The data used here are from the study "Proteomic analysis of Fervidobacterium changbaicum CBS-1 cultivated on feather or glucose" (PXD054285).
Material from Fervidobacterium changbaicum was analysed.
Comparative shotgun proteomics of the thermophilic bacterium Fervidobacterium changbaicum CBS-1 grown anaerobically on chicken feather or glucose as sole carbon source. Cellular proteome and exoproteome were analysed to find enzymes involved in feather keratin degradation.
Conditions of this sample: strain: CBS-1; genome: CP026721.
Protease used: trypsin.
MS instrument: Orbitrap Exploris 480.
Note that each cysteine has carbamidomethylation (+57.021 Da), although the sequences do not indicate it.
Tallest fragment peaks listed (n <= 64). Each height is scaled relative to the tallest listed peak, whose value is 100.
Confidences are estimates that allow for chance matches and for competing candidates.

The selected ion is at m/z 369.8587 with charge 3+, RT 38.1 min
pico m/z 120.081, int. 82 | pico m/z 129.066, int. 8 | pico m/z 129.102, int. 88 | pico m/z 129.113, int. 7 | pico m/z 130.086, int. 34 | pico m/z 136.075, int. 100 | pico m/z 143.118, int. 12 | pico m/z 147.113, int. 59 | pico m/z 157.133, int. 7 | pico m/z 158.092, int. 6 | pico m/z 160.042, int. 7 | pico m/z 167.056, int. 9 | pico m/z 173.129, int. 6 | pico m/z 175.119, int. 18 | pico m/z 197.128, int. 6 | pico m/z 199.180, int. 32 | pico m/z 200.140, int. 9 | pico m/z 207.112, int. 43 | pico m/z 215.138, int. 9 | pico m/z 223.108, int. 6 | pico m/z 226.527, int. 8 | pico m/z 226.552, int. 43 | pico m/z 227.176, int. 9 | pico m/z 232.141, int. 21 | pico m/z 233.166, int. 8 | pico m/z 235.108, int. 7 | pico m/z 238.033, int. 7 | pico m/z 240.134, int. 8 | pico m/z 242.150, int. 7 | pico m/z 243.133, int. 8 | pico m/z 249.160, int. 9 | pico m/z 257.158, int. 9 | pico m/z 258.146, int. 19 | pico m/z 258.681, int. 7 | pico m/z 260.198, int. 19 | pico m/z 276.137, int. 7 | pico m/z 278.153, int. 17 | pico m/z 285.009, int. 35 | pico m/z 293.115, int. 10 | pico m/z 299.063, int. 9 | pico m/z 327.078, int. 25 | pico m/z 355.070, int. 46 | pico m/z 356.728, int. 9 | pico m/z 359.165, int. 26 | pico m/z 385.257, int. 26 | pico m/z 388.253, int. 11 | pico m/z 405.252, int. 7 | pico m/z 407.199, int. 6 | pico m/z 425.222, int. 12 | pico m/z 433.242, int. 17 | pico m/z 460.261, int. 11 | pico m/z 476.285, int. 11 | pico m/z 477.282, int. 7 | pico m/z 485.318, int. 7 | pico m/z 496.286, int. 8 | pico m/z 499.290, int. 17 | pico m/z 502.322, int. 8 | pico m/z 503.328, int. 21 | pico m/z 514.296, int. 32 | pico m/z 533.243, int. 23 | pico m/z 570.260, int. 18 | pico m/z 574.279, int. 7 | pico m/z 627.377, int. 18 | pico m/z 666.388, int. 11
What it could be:
1. SRDPGGLFMK | confident
PTMs: none; Theoretical neutral mass: 1106.5543 Da; Share of listed intensity explained: 29%; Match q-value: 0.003; Source protein: Polyamine aminopropyltransferase (speE, A0ABX5QSI4); Location: 19-28; Observed mass: 1106.554 Da; Residues whose order the peaks leave open: S1-D3, P4-G6
Peaks accounted for: 147.113 is y1; 278.153 is y2; 425.222 is y3; 359.165 is b3; 570.260 is b6; 129.102 is y1-18; 130.086 is y1-17; 407.199 is b8-17^2; 120.081 is immonium F; 129.113 is immonium R